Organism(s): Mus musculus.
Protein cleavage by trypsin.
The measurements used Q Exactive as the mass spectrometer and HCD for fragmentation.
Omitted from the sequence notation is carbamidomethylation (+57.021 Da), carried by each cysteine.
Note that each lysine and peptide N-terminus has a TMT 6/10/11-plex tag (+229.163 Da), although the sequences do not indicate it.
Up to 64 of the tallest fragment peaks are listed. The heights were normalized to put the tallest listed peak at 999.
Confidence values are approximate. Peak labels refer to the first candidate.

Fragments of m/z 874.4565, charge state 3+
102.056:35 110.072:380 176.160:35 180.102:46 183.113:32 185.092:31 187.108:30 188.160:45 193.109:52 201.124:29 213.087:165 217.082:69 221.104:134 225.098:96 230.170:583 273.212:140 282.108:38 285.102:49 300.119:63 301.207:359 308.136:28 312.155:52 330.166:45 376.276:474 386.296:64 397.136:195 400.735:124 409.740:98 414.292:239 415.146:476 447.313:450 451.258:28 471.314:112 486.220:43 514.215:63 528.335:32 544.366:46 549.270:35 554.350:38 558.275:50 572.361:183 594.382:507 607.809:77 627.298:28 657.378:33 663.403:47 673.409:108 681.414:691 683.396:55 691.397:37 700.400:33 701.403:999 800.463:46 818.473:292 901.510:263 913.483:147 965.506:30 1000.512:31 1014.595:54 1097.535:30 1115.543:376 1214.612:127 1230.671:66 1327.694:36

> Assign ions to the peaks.
imm. E	102.056
imm. H	110.072
int(LS-H2O)	183.113
int(PD-CO)	185.092
int(LS)	201.124
int(PD)	213.087
int(SE)	217.082
int(HS)	225.098
intact tag	230.170
a1	273.212
int(PDS-H2O)	282.108
int(M[Oxidation]H)	285.102
int(PDS)	300.119
b1	301.207
int(LSE-H2O)	312.155
int(LSE)	330.166
y1	376.276
a2	386.296
y5-H2O 2+	400.735
y5 2+	409.740
b2	414.292
int(PDSD)	415.146
y2	447.313
b3	471.314
int(PDSDV)	514.215
a4	544.366
b4-H2O	554.350
b4	572.361
y3	594.382
int(PDSDVL)	627.298
y4-H2O	663.403
a5	673.409
y4	681.414
b5-H2O	683.396
b5	701.403
y5-H2O	800.463
y5	818.473
y6-CH4SO	901.510
b7	913.483
y6	965.506
b8	1000.512
y7-CH4SO	1014.595
b9-H2O	1097.535
b9	1115.543
b10	1214.612
y9-CH4SO	1230.671
b11	1327.694

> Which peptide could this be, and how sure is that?
AIGTEPDSDVLSEIM[Oxidation]HSFAK
Estimated confidence: very high

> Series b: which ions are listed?
b1, b2, b3, b4, b5, b7, b8, b9, b10 and b11.

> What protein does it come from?
Importin-5 (Ipo5, Q8BKC5), residues 756 to 775.